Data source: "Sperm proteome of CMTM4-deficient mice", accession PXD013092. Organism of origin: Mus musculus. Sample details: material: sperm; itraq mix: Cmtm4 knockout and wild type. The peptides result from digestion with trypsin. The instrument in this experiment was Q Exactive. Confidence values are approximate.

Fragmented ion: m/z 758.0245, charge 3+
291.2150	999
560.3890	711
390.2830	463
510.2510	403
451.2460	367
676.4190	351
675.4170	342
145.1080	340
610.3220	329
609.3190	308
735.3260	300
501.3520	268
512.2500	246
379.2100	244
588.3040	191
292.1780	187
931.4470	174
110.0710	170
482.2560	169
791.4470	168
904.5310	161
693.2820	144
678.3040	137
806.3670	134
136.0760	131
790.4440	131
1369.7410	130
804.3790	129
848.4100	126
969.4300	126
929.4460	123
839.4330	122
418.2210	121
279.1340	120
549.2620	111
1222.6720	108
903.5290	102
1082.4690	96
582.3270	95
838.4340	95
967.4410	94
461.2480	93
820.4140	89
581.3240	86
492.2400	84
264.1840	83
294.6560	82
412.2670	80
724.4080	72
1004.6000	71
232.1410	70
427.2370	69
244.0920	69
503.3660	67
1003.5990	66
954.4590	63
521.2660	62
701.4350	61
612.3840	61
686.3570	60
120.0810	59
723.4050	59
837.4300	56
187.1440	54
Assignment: [+144.1021]-SWMEGLTLQDYSEHC[+57.0215]K[+144.1021], near certain
Modified residues: an iTRAQ 4-plex tag on the N-terminus, carbamidomethylation on C15 and an iTRAQ 4-plex tag on K16
Precursor mass error: -1.2 ppm
Intensity explained: 35%
Backbone bonds with an ion: 12 of 15
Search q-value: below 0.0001
Protein: 26S proteasome non-ATPase regulatory subunit 14 (Psmd14, O35593)
Location: 224-239
Neutral mass: 2271.052 Da
Annotated peaks: imm(H) (110.0710), imm(Y) (136.0760), tag ion (145.1080), b1 (232.1410), y1 (291.2150), y3^2 (294.6560), b2 (418.2210), y2 (451.2460), a3 (521.2660), b3 (549.2620), y3 (588.3040), b4 (678.3040), b5 (735.3260), y5 (804.3790), a6 (820.4140), b6 (848.4100), b7-H2O (931.4470), y6 (967.4410), y7 (1082.4690)